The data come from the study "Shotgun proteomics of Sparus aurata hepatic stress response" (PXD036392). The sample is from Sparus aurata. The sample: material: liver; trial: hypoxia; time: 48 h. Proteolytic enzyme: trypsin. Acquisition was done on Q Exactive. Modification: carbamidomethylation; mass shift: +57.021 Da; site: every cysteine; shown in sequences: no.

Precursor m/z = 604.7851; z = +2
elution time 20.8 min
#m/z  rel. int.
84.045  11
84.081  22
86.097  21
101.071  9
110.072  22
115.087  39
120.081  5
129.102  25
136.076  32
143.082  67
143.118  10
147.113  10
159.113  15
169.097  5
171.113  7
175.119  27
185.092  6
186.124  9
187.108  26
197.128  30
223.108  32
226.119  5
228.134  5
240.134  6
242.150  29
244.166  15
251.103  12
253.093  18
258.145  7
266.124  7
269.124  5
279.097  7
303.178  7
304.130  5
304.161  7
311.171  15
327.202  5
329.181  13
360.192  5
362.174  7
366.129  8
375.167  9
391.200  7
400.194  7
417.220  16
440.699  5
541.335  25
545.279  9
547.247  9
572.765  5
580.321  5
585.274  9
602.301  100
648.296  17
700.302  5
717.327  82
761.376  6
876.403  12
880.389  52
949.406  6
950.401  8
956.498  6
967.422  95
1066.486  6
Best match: AAVSYDGQNQR
ID confidence: confident
Modifications: none
Elemental formula: C49H77N17O19
Matched intensity: 70%
Bonds covered: 9 of 10
Protein: Mammalian ependymin-related protein 1 (EPDR1, A0A671X211)
Position in protein: 54-64
Order taken from the database: none
Marked peaks: 175.119 -> y1; 303.178 -> y2; 417.220 -> y3; 545.279 -> y4; 602.301 -> y5; 717.327 -> y6; 880.389 -> y7; 440.699 -> y7^2+; 967.422 -> y8; 1066.486 -> y9; 143.082 -> b2; 242.150 -> b3; 329.181 -> b4; 400.194 -> y3-NH3; 585.274 -> y5-NH3; 700.302 -> y6-NH3; 949.406 -> y8-H2O; 950.401 -> y8-NH3; 311.171 -> b4-H2O; 115.087 -> a2; 143.118 -> int(AV-CO); 159.113 -> int(VS-CO); 169.097 -> int(VS-H2O); 171.113 -> int(AV); 187.108 -> int(VS); 223.108 -> int(SY-CO); 240.134 -> int(AVS-H2O); 251.103 -> int(SY); 258.145 -> int(AVS); 279.097 -> int(YD); 366.129 -> int(SYD); 84.045 -> imm(Q-NH3); 101.071 -> imm(Q); 136.076 -> imm(Y)